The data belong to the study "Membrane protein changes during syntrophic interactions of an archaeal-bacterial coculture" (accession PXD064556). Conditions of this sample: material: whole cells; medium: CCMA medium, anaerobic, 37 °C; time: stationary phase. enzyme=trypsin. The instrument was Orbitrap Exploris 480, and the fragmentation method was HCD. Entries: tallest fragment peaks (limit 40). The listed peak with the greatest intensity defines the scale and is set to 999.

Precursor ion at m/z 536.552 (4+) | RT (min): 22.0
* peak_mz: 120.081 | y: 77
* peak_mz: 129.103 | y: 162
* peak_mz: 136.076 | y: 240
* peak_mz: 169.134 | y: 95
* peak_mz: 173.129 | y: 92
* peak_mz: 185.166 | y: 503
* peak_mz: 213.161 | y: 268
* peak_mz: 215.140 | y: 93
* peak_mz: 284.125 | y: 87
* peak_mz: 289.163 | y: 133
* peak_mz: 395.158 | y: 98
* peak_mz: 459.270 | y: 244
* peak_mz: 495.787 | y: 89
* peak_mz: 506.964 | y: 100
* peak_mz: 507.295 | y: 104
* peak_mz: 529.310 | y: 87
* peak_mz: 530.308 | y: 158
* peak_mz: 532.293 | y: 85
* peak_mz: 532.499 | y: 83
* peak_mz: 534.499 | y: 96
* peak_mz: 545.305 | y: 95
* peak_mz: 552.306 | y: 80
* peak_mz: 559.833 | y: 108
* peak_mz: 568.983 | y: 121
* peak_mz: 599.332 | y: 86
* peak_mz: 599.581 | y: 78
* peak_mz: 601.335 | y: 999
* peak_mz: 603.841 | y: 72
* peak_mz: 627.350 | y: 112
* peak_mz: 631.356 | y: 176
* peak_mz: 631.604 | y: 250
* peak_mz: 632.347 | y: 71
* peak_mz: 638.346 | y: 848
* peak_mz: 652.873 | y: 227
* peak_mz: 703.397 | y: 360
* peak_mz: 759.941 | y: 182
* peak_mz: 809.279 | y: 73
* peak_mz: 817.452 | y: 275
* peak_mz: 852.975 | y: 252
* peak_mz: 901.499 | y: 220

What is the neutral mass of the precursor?
2142.179 Da; that is (m/z − 1.00728) times 4.

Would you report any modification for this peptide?
No modification to report.

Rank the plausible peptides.
VLEPADLTWKRPAHGISPR
Confidence: confident, 99%
Runners-up: n/a

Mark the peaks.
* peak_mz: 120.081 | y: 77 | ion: ?
* peak_mz: 129.103 | y: 162 | ion: ?
* peak_mz: 136.076 | y: 240 | ion: ?
* peak_mz: 169.134 | y: 95 | ion: ?
* peak_mz: 173.129 | y: 92 | ion: ?
* peak_mz: 185.166 | y: 503 | ion: a2
* peak_mz: 213.161 | y: 268 | ion: b2
* peak_mz: 215.140 | y: 93 | ion: int. LT
* peak_mz: 284.125 | y: 87 | ion: int. PAD
* peak_mz: 289.163 | y: 133 | ion: ?
* peak_mz: 395.158 | y: 98 | ion: ?
* peak_mz: 459.270 | y: 244 | ion: ?
* peak_mz: 495.787 | y: 89 | ion: y9^2+
* peak_mz: 506.964 | y: 100 | ion: y13^3+
* peak_mz: 507.295 | y: 104 | ion: y13^3+ isotope
* peak_mz: 529.310 | y: 87 | ion: y5
* peak_mz: 530.308 | y: 158 | ion: ?
* peak_mz: 532.293 | y: 85 | ion: parent-17^4+
* peak_mz: 532.499 | y: 83 | ion: ?
* peak_mz: 534.499 | y: 96 | ion: ?
* peak_mz: 545.305 | y: 95 | ion: y14^3+
* peak_mz: 552.306 | y: 80 | ion: ?
* peak_mz: 559.833 | y: 108 | ion: y10^2+
* peak_mz: 568.983 | y: 121 | ion: y15^3+
* peak_mz: 599.332 | y: 86 | ion: ?
* peak_mz: 599.581 | y: 78 | ion: ?
* peak_mz: 601.335 | y: 999 | ion: y16^3+
* peak_mz: 603.841 | y: 72 | ion: ?
* peak_mz: 627.350 | y: 112 | ion: ?
* peak_mz: 631.356 | y: 176 | ion: ?
* peak_mz: 631.604 | y: 250 | ion: ?
* peak_mz: 632.347 | y: 71 | ion: ?
* peak_mz: 638.346 | y: 848 | ion: ?
* peak_mz: 652.873 | y: 227 | ion: y11^2+
* peak_mz: 703.397 | y: 360 | ion: y12^2+
* peak_mz: 759.941 | y: 182 | ion: y13^2+
* peak_mz: 809.279 | y: 73 | ion: ?
* peak_mz: 817.452 | y: 275 | ion: y14^2+
* peak_mz: 852.975 | y: 252 | ion: y15^2+
* peak_mz: 901.499 | y: 220 | ion: y16^2+